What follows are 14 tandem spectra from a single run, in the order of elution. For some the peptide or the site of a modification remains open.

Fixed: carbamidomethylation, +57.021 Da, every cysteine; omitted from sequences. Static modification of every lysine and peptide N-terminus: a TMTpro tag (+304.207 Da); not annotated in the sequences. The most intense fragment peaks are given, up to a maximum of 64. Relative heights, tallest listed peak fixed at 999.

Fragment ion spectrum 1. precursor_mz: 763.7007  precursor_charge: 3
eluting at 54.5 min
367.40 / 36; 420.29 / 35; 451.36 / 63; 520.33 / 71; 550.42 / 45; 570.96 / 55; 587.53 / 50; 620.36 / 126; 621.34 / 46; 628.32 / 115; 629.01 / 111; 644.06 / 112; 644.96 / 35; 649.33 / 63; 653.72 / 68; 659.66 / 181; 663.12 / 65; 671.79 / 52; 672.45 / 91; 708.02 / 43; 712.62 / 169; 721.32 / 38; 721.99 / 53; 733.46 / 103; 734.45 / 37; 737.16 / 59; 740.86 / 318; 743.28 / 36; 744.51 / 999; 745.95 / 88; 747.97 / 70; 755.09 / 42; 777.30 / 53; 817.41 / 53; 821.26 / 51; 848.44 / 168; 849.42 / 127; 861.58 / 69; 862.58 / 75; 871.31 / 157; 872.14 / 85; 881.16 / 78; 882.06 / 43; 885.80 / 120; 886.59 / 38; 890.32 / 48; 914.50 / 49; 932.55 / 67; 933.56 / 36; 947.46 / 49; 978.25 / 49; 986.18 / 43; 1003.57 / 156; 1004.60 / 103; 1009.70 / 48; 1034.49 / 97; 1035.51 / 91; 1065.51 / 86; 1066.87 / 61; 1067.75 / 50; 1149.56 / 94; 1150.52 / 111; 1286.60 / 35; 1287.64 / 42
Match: N[+0.9840]EAIQAAHDSVAQEGQCR
Confidence: very likely, 95%
Modifications: deamidation on N1
Chemical formula: C86[13C]7H150N28[15N]2O35S
What each peak is:
y4+: 520.33
y5+ +E: 649.33
y6+ +Q: 777.30
y7+ +A: 848.44
y8+ +V: 947.46
y9+ +S: 1034.49
y10+ +D: 1149.56
y11+ +H: 1286.60
y11++: 644.06
y16++: 871.31
b1+ +N[+0.9840]: 420.29
b3+ +EA: 620.36
b4+ +I: 733.46
b5+ +Q: 861.58
b6+ +A: 932.55
b7+ +A: 1003.57
b8++ +H: 570.96
b9++ +D: 628.32
b10++ +S: 671.79
b11++ +V: 721.32
b14++ +AQE: 885.80
b16++ +GQ: 978.25
b11-H2O++: 712.62
b3+ isotope: 621.34
b4+ isotope: 734.45
b6+ isotope: 933.56
b7+ isotope: 1004.60

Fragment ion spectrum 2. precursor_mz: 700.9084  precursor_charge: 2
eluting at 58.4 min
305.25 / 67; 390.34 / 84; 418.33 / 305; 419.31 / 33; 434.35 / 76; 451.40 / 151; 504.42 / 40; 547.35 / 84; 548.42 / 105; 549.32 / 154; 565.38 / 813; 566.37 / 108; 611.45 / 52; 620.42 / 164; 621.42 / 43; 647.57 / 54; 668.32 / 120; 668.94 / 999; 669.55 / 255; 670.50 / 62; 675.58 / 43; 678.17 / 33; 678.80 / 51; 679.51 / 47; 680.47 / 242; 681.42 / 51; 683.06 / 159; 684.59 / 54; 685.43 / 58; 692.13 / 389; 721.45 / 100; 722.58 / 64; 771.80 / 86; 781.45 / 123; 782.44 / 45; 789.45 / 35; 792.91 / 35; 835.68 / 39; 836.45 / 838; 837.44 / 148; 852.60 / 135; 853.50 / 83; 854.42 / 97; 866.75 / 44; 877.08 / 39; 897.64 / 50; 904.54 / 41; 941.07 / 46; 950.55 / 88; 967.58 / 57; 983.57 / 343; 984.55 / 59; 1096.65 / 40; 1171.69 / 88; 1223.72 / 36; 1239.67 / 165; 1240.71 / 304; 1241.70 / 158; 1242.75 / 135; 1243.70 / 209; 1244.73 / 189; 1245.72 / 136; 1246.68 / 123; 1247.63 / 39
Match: IMATN[+0.9840]NK
Confidence: near certain, 98%
Modifications: deamidation on N5
Chemical formula: C48[13C]14H107N11[15N]4O18S
What each peak is:
y1+ +K: 451.40
y2+ +N: 565.38
y3+ +N[+0.9840]: 680.47
y4+ +T: 781.45
y5+ +A: 852.60
y6+ +M: 983.57
b1+ +I: 418.33
b2+ +M: 549.32
b3+ +A: 620.42
b4+ +T: 721.45
b5+ +N[+0.9840]: 836.45
b6+ +N: 950.55
y1-NH3+: 434.35
y2-H2O+: 547.35
y2-NH3+: 548.42
a1+: 390.34
precursor-H2O++: 692.13
b1+ isotope: 419.31
y2+ isotope: 566.37
b3+ isotope: 621.42
y3+ isotope: 681.42
y4+ isotope: 782.44
b5+ isotope: 837.44
y5+ isotope: 853.50
y6+ isotope: 984.55

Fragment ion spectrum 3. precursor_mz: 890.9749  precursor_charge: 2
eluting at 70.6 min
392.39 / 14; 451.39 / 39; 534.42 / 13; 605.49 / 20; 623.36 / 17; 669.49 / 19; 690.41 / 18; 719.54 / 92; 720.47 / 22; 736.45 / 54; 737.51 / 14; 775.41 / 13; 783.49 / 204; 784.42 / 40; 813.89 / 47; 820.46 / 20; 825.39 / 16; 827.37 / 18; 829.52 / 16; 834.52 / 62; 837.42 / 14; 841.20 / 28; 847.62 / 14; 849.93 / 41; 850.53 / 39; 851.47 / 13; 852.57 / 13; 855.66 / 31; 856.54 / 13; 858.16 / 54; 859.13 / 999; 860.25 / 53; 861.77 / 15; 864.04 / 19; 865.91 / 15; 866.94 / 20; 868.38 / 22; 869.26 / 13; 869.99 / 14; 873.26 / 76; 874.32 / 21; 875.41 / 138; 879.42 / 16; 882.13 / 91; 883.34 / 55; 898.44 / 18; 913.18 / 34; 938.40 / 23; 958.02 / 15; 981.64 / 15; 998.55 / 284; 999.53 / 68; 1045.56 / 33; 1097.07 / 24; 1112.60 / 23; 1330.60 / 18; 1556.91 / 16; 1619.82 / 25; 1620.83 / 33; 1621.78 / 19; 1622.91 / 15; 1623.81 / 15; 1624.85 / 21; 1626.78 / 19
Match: SSGSLFN[+0.9840]NAM[+15.9949]K
Confidence: near certain, 98%
Modifications: deamidation on N7 and oxidation on M10
Chemical formula: C64[13C]14H127N15[15N]4O25S
What each peak is:
y4+: 783.49
y6+ +FN[+0.9840]: 1045.56
b5+: 736.45
b7+ +FN[+0.9840]: 998.55
b8+ +N: 1112.60
b4-H2O+: 605.49
precursor-H2O++: 882.13
b5+ isotope: 737.51
y4+ isotope: 784.42
b7+ isotope: 999.53

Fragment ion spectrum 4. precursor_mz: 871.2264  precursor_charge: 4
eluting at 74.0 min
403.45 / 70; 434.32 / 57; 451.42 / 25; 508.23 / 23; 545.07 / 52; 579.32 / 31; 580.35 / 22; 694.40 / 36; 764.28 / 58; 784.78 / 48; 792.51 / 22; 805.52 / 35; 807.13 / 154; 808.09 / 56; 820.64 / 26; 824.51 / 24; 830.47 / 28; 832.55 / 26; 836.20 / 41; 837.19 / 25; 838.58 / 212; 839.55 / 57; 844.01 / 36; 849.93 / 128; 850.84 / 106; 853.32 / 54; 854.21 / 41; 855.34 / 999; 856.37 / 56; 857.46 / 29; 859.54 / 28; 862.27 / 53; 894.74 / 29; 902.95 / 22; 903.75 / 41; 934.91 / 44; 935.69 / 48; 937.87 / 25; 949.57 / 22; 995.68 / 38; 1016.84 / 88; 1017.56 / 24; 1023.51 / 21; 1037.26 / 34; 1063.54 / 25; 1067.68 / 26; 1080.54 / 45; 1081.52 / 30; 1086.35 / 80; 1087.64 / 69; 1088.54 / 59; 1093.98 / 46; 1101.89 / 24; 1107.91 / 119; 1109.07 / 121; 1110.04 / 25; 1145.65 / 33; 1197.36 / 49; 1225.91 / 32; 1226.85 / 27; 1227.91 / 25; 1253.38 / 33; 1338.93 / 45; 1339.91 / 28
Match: EPM[+15.9949]NLASQMNKPGIQEPADKPTR at M+1
Confidence: very likely, 85%
Competing matches: EP[+15.9949]MNLASQMNKPGIQEPADKPTR at M+1, long shot, 10%
Modifications: oxidation on M3
Chemical formula: C131[13C]21H253N35[15N]6O46S2
What each peak is for the leading candidate:
y4+: 805.52
y15++: 1145.65
y17++ +SQ: 1253.38
y22+++: 1016.84
b1+ +E: 434.32
b4+ +PM[+15.9949]N: 792.51
b7+ +LAS: 1063.54
y12++ or y16+++: 807.13

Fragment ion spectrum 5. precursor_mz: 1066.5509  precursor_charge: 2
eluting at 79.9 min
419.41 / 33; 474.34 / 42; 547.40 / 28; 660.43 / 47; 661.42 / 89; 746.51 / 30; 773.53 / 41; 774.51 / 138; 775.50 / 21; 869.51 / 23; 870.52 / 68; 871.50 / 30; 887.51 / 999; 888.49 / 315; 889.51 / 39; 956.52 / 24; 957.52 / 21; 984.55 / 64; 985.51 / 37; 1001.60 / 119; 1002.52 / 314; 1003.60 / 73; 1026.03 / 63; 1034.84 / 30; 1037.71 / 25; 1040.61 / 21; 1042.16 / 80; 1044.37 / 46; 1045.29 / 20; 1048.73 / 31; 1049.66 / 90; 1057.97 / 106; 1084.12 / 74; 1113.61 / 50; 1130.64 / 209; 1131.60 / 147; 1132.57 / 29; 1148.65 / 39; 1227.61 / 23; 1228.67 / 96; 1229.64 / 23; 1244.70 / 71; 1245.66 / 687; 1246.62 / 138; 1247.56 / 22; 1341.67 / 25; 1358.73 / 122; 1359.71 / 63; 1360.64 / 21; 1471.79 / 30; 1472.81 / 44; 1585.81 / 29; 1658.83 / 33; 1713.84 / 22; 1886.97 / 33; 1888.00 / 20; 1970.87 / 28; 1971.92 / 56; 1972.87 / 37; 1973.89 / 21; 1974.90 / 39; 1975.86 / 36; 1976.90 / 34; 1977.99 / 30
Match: NQNINLEN[+0.9840]NLGEVEAR
Confidence: near certain, 99%
Modifications: deamidation on N8
Chemical formula: C82[13C]7H147N25[15N]2O33
What each peak is:
y4+: 474.34
y6+ +GE: 660.43
y7+ +L: 773.53
y8+ +N: 887.51
y9+ +N[+0.9840]: 1002.52
y10+ +E: 1131.60
y11+ +L: 1244.70
y12+ +N: 1358.73
y13+ +I: 1471.79
y14+ +N: 1585.81
y15+ +Q: 1713.84
b1+ +N: 419.41
b2+ +Q: 547.40
b3+ +N: 661.42
b4+ +I: 774.51
b6+ +NL: 1001.60
b7+ +E: 1130.64
b8+ +N[+0.9840]: 1245.66
b9+ +N: 1359.71
b10+ +L: 1472.81
b12+ +GE: 1658.83
b14+ +VE: 1886.97
y8-H2O+: 869.51
b8-NH3+: 1228.67
a4+: 746.51
b4+ isotope: 775.50
y9+ isotope: 1003.60
y10+ isotope: 1132.57
b8-NH3+ isotope: 1229.64
b8+ isotope: 1246.62
b9+ isotope: 1360.64
b14+ isotope: 1888.00

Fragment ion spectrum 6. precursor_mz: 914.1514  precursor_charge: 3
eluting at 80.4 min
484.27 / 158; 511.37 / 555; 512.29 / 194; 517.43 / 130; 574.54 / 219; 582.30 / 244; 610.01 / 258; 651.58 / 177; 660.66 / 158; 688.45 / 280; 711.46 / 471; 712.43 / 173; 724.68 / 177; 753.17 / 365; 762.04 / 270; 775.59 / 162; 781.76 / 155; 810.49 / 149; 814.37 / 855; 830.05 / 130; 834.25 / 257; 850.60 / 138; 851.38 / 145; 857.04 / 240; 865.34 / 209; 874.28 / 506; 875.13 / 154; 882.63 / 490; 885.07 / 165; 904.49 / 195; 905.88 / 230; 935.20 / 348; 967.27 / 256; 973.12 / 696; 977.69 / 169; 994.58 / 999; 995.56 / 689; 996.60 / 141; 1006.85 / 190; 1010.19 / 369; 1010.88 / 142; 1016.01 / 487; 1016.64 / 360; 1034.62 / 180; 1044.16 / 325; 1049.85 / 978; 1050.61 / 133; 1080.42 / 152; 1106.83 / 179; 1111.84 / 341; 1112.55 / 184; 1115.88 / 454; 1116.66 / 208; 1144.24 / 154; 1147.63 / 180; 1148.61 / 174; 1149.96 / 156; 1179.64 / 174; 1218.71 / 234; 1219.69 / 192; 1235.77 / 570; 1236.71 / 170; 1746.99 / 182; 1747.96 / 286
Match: M[+15.9949]LAAQAQLATQGGGQPSVEAPAAPR
Confidence: very likely, 90%
Modifications: oxidation on M1
Chemical formula: C110[13C]7H195N33[15N]2O38S
What each peak is:
y5+: 511.37
y6+ +A: 582.30
y7+ +E: 711.46
y8+ +V: 810.49
y10+ +PS: 994.58
y12+ +GQ: 1179.64
y16++: 762.04
b7+: 1034.62
b8+ +L: 1147.63
b8++: 574.54
b9+ +A: 1218.71
b10++ +T: 660.66
b11++ +Q: 724.68
b12++ +G: 753.17
b13++ +G: 781.76
b15+ +GQ: 1746.99
b15++: 874.28
b18++ +PSV: 1016.01
b20++ +EA: 1115.88
b7-H2O+: 1016.64
b20-H2O++: 1106.83
y13-H2O++ or b9++: 610.01
y5+ isotope: 512.29
y7+ isotope: 712.43
y10+ isotope: 995.56
b9+ isotope: 1219.69

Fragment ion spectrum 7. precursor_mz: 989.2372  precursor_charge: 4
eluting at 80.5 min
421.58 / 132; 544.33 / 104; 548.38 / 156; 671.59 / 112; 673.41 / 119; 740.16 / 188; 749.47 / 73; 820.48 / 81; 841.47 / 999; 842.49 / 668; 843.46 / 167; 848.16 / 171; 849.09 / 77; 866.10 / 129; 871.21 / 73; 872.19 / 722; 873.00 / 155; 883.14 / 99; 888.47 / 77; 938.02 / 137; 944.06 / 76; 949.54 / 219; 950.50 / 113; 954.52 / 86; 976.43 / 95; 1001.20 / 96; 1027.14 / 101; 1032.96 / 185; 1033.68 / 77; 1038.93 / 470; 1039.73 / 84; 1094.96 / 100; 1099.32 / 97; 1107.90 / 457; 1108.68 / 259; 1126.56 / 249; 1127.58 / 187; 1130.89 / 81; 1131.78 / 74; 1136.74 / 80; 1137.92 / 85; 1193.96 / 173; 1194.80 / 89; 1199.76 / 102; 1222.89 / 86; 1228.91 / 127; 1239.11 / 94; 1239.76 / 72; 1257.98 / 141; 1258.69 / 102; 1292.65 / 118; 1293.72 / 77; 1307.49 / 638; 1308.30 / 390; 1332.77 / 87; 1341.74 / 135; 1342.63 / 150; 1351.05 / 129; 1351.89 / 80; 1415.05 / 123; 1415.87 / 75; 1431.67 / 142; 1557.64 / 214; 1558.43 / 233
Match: VSEEAESQQWDTSKGDQVSQN[+0.9840]GLPAEQGSPR
Confidence: likely, 80%
What each peak is:
y5+: 544.33
y6+ +E: 673.41
y8+ +PA: 841.47
y9+ +L: 954.52
y11+ +N[+0.9840]G: 1126.56
y13+ +SQ: 1341.74
y13++: 671.59
y17++: 871.21
y19++ +SK: 1130.89
y21++ +DT: 1239.11
y22+++ +W: 888.47
b4+: 749.47
b5+ +A: 820.48
b6+ +E: 949.54
b9+ +SQQ: 1292.65
b14++: 1107.90
b16++ +GD: 1193.96
b17++ +Q: 1257.98
b18++ +V: 1307.49
b19++ +S: 1351.05
b20++ +Q: 1415.05
b23++ +N[+0.9840]GL: 1557.64
b6+ isotope: 950.50
y11+ isotope: 1127.58
b9+ isotope: 1293.72

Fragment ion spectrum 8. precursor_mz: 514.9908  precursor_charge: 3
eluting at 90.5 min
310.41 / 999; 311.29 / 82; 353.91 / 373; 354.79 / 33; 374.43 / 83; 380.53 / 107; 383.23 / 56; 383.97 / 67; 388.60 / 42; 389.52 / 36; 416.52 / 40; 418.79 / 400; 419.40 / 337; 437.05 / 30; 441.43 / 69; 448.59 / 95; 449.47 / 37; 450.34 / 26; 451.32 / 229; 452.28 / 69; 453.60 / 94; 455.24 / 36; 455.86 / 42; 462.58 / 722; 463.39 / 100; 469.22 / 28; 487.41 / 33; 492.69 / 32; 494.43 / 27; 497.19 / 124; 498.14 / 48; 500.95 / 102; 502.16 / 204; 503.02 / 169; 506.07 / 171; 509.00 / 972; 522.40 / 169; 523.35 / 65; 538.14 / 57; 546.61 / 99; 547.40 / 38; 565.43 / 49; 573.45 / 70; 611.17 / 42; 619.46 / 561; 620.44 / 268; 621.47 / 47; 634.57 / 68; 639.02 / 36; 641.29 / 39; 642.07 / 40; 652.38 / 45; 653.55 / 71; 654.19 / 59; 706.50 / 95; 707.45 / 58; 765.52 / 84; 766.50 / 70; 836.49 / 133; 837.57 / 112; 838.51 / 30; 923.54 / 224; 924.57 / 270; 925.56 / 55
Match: IFSIASPAK at M+1
Confidence: near certain, 99%
Modifications: only the fixed ones
Chemical formula: C60[13C]14H122N12[15N]4O18
What each peak is:
y1+ +K: 451.32
y2+ +A: 522.40
y3+ +P: 619.46
y3++: 310.41
y4+ +S: 706.50
y4++: 353.91
b2+ +IF: 565.43
b3+ +S: 652.38
b4+ +I: 765.52
b5+ +A: 836.49
b5++: 418.79
b6+ +S: 923.54
b6++: 462.58
b8++ +PA: 546.61
b4-H2O++: 374.43
precursor-H2O+++: 509.00
y1+ isotope: 452.28
y2+ isotope: 523.35
y3+ isotope: 620.44

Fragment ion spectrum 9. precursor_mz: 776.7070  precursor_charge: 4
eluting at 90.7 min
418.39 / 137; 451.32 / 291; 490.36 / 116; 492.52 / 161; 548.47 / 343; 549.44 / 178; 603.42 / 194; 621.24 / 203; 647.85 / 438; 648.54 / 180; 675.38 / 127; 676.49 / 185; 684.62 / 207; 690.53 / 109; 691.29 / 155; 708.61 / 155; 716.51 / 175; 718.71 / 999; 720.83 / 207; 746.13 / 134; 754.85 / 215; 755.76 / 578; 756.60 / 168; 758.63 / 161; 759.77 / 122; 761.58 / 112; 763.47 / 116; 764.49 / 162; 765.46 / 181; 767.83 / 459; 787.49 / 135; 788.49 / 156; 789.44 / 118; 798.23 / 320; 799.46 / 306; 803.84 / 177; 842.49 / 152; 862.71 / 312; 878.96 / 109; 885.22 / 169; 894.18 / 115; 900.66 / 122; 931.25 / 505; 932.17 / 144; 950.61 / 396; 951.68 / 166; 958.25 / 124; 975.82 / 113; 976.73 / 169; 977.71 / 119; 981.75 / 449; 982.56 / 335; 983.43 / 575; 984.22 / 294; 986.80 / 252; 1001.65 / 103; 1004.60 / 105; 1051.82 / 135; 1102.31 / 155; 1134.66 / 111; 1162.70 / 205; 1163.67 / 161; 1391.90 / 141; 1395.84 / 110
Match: GQLLALTIQHEKPDLEEQK at M+1
Confidence: near certain, 99%
Modifications: only the fixed ones
Chemical formula: C120[13C]21H235N29[15N]6O41
What each peak is:
y1+ +K: 451.32
y3+ +EQ: 708.61
y5+ +LE: 950.61
y7+ +PD: 1162.70
y8++ +K: 798.23
y9++ +E: 862.71
y10++ +H: 931.25
y12++ +IQ: 1051.82
y13++ +T: 1102.31
b2+ +GQ: 490.36
b3+ +L: 603.42
b4+ +L: 716.51
b5+ +A: 787.49
b6+ +L: 900.66
b7+ +T: 1001.65
b11++: 754.85
b12+++ +K: 647.85
b14+++ +PD: 718.71
b11-H2O++: 746.13
b10++ or y3-H2O+: 690.53
y5+ isotope: 951.68
y7+ isotope: 1163.67

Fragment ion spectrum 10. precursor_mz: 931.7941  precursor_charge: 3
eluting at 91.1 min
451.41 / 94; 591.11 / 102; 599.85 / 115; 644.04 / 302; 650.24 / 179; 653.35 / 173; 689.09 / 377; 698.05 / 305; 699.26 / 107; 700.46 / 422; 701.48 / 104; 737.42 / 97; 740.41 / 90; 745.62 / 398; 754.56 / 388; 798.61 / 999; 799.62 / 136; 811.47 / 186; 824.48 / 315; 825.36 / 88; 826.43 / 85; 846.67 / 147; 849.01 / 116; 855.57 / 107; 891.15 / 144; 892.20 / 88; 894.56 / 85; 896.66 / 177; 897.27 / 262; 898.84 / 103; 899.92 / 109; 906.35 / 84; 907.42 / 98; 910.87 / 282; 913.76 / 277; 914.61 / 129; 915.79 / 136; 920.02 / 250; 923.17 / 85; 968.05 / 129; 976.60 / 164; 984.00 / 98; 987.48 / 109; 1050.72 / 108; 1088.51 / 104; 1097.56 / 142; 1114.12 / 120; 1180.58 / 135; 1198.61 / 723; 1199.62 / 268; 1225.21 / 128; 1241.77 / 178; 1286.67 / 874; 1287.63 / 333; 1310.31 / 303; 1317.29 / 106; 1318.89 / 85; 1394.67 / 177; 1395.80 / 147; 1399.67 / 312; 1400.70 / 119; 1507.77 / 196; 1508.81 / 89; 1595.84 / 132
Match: QGYSANN[+0.9840]GTPVLPTTYSSSMSGIR
Confidence: very likely, 90%
Competing matches: QGYSAN[+0.9840]NGTPVLPTTYSSSMSGIR, long shot, 5%
Modifications: deamidation on N7
Chemical formula: C113[13C]7H190N30[15N]2O42S
What each peak is for the leading candidate:
y6+: 650.24
y7+ +S: 737.42
y8+ +S: 824.48
y9+ +Y: 987.48
y10+ +T: 1088.51
y12+ +PT: 1286.67
y12++: 644.04
y13+ +L: 1399.67
y13++: 700.46
y15+ +PV: 1595.84
y15++: 798.61
y16++ +T: 849.01
b3+ +QGY: 653.35
b4+ +S: 740.41
b5+ +A: 811.47
b8+ +NN[+0.9840]G: 1097.56
b9+ +T: 1198.61
b11+ +PV: 1394.67
b11++: 698.05
b12+ +L: 1507.77
b12++: 754.56
b21++: 1225.21
b23++ +GI: 1310.31
b6-H2O+: 907.42
b9-H2O+: 1180.58
b12-H2O++: 745.62
b16-H2O++: 976.60
y8+ isotope: 825.36
b9+ isotope: 1199.62
y12+ isotope: 1287.63
b11+ isotope: 1395.80
y13+ isotope: 1400.70
b12+ isotope: 1508.81

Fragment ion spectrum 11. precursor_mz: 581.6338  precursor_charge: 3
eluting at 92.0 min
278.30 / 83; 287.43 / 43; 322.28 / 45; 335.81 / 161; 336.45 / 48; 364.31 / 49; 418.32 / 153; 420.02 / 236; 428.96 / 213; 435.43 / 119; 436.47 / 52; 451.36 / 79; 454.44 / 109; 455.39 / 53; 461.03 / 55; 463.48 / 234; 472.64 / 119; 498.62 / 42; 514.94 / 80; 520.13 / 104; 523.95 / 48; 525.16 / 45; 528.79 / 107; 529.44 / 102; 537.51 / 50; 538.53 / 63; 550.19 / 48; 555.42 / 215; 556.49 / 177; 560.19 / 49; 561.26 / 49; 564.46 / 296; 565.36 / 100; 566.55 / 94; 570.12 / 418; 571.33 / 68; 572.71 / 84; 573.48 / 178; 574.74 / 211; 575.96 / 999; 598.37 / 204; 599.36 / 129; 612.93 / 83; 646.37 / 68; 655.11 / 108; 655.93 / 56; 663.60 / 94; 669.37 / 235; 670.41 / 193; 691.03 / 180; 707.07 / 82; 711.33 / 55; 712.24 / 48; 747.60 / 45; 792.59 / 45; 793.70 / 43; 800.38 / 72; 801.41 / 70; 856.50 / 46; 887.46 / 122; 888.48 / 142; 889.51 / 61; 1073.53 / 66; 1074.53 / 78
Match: IHN[+0.9840]GESMAYLFR
Confidence: near certain, 98%
Modifications: deamidation on N3
Chemical formula: C72[13C]7H120N18[15N]2O22S
What each peak is:
y2+ +FR: 322.28
y4+ +YL: 598.37
y5+ +A: 669.37
y6+ +M: 800.38
y7+ +S: 887.46
y9+ +GE: 1073.53
y11++ +HN[+0.9840]: 663.60
b1+ +I: 418.32
b2+ +H: 555.42
b2++: 278.30
b4++ +N[+0.9840]G: 364.31
b5+ +E: 856.50
b5++: 428.96
b6++ +S: 472.64
b7+ +M: 1074.53
b8++ +A: 573.48
b9++ +Y: 655.11
b10++ +L: 711.33
b6-H2O++: 463.48
b8-H2O++: 564.46
y3+ or y7-H2O++: 435.43
precursor-H2O+++: 575.96

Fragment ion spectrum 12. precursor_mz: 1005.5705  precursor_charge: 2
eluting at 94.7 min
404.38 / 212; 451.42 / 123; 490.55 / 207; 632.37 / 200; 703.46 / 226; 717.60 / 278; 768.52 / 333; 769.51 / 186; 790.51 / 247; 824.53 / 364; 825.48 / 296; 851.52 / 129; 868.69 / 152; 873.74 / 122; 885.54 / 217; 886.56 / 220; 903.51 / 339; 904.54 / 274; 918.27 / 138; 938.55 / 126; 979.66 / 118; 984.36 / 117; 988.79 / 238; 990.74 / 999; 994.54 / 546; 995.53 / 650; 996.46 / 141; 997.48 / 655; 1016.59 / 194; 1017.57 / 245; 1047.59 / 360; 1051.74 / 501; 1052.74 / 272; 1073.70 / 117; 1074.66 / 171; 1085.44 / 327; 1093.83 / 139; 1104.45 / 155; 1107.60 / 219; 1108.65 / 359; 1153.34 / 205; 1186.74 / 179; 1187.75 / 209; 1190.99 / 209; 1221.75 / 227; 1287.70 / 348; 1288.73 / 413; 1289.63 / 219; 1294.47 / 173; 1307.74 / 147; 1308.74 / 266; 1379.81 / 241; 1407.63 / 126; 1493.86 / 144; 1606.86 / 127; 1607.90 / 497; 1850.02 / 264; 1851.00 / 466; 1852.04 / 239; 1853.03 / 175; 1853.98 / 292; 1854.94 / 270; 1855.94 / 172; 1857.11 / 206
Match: VNNASLIGLGYTQSLR
Confidence: near certain, 99%
Modifications: only the fixed ones
Chemical formula: C82[13C]7H149N23[15N]2O27
What each peak is:
y7+: 824.53
y9+ +GL: 994.54
y10+ +I: 1107.60
y12+ +SL: 1307.74
y15+ +NNA: 1606.86
b1+ +V: 404.38
b3+ +NN: 632.37
b4+ +A: 703.46
b5+ +S: 790.51
b6+ +L: 903.51
b7+ +I: 1016.59
b8+ +G: 1073.70
b9+ +L: 1186.74
b6-H2O+: 885.54
b6-NH3+: 886.56
a2+: 490.55
a7+: 988.79
precursor-NH3++: 997.48

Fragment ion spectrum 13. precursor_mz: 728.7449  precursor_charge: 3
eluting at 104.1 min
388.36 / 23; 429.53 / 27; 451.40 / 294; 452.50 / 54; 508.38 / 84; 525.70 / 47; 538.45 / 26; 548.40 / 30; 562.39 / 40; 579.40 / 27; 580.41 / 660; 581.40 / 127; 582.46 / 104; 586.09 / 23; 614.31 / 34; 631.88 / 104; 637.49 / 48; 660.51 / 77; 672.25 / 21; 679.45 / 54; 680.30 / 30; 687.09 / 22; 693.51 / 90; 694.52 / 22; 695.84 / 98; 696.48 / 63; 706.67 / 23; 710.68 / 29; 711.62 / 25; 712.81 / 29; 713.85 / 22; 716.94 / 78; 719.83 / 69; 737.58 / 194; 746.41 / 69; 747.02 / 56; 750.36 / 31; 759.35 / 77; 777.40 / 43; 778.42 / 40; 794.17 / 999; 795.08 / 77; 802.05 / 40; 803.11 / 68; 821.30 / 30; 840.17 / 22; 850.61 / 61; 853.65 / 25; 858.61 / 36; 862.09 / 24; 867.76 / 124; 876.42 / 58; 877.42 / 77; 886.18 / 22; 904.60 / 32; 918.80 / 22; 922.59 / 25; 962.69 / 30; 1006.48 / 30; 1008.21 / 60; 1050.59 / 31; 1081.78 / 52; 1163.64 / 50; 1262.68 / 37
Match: GSVN[+0.9840]SNWIVGATLEK
Confidence: likely, 80%
Competing matches: GSVNSN[+0.9840]WIVGATLEK, long shot, 15%
What each peak is for the leading candidate:
y1+ +K: 451.40
y2+ +E: 580.41
y3+ +L: 693.51
y6+ +GAT: 922.59
b3+ +GSV: 548.40
b5+ +N[+0.9840]S: 750.36
b7+ +NW: 1050.59
b8+ +I: 1163.64
b9+ +V: 1262.68
b9++: 631.88
b11++ +GA: 695.84
b14++ +TLE: 867.76
y2-H2O+: 562.39
y6-H2O+: 904.60
b12-H2O++: 737.58
b13-H2O++: 794.17
y1+ isotope: 452.50
y2+ isotope: 581.40
y3+ isotope: 694.52

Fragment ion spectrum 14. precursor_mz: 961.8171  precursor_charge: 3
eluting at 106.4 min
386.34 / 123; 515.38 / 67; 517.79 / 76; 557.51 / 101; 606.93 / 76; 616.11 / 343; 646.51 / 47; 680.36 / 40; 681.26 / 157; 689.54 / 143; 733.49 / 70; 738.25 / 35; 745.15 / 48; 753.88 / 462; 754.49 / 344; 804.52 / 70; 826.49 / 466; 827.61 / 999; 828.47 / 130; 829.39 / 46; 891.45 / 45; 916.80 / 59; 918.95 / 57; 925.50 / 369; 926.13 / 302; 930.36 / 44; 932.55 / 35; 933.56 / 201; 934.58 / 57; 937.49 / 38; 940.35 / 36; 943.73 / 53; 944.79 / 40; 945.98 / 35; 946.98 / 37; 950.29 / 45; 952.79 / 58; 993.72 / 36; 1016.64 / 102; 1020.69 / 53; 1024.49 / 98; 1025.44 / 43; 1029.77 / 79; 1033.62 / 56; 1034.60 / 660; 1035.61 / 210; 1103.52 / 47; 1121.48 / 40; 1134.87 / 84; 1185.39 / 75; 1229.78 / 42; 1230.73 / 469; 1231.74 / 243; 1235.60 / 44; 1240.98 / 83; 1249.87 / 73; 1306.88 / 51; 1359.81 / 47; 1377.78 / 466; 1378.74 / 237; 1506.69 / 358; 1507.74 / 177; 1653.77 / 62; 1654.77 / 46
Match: LDLSAETPVFPGNGDEQ[-17.0265]PLTENPR
Confidence: toss-up, 55%
Competing matches: LDLSAETPVFPGN[-17.0265]GDEQPLTENPR, long shot, 15%
What each peak is for the leading candidate:
y3+ +NPR: 386.34
y7+: 826.49
y8+ +Q[-17.0265]: 937.49
y14+: 1506.69
y14++: 753.88
y15+ +F: 1653.77
y15++: 827.61
y17++ +PV: 925.50
b3+ +LDL: 646.51
b4+ +S: 733.49
b5+ +A: 804.52
b6+ +E: 933.56
b7+ +T: 1034.60
b9+ +PV: 1230.73
b10+ +F: 1377.78
b10++: 689.54
b17++: 1029.77
b19++ +PL: 1134.87
b21++ +TE: 1249.87
b22++ +N: 1306.88
b7-H2O+: 1016.64
b10-H2O+: 1359.81
b17-H2O++: 1020.69
b21-H2O++: 1240.98
b9++ or y5+: 616.11
b6+ isotope: 934.58
b7+ isotope: 1035.61
b9+ isotope: 1231.74
b10+ isotope: 1378.74
y14+ isotope: 1507.74
y15+ isotope: 1654.77

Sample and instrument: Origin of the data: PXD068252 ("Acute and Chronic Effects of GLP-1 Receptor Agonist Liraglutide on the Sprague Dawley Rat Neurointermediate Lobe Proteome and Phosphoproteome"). Organism: Rattus norvegicus. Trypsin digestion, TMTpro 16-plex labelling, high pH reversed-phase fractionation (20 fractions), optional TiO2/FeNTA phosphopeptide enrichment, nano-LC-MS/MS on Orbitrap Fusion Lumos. Experimental condition: material: neurointermediate lobe of pituitary; strain: Sprague Dawley; fraction: 10. Enzyme used for proteolysis: trypsin. Peptides were fragmented with CID and the spectra were recorded on Orbitrap Fusion Lumos. MS2 resolution: low (0.5 m/z tolerance).